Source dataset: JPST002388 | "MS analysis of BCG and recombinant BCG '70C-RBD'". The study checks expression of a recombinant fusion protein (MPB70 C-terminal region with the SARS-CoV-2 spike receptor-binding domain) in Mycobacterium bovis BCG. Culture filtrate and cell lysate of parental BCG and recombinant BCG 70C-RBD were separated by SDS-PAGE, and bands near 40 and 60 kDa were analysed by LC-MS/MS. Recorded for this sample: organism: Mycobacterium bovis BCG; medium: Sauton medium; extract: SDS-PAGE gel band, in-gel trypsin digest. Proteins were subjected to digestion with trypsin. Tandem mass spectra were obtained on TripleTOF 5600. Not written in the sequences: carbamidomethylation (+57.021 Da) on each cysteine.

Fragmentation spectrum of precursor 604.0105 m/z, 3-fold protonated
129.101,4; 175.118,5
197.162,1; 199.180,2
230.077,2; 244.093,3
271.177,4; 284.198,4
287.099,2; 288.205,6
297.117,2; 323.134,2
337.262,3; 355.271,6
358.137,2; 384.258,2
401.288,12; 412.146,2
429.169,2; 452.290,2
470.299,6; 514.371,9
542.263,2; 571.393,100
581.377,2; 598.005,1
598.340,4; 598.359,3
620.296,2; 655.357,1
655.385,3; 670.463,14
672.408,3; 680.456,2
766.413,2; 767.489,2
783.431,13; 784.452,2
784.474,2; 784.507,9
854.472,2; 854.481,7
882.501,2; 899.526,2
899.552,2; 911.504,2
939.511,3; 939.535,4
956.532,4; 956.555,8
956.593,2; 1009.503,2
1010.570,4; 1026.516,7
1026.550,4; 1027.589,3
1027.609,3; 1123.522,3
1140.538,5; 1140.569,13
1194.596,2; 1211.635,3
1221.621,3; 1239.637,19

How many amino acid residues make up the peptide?
Residue count: 17.

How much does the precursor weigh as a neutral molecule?
The neutral mass is 1809.010 Da, from (m/z − 1.00728) × 3.

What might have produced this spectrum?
{"KLLDQGQAGDNVGLLLR": "high"}

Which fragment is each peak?
y5: 571.393
b12: 1239.637
y6: 670.463
b11: 1140.569
b7: 783.431
y3: 401.288
y7: 784.507
y4: 514.371
y9: 956.555
b10: 1026.516
b3: 355.271
b4: 470.299
y2: 288.205
y1: 175.118
precursor-NH3+++: 598.340
y9-NH3: 939.535
internal-GLL: 284.198
y10-NH3: 1010.570
y2-NH3: 271.177
b6: 655.385
internal-DQ: 244.093
a12: 1211.635
b12-H2O: 1221.621
b5: 598.359
y10: 1027.589
b3-H2O: 337.262
internal-GDN: 287.099
y3-NH3: 384.258
b8: 854.472
y8: 899.526
internal-AGDN: 358.137
y7-NH3: 767.489
b7-NH3: 766.413
b4-H2O: 452.290
y8-NH3: 882.501
b10-NH3: 1009.503
internal-DN: 230.077
b9: 911.504
precursor-H2O+++: 598.005

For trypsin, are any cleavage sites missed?
Uncut after K1; total 1.

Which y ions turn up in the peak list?
y1, y2, y3, y4, y5, y6, y7, y8, y9 and y10.

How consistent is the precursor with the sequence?
That is an error of -0.6 ppm, since the calculated m/z is 604.0109.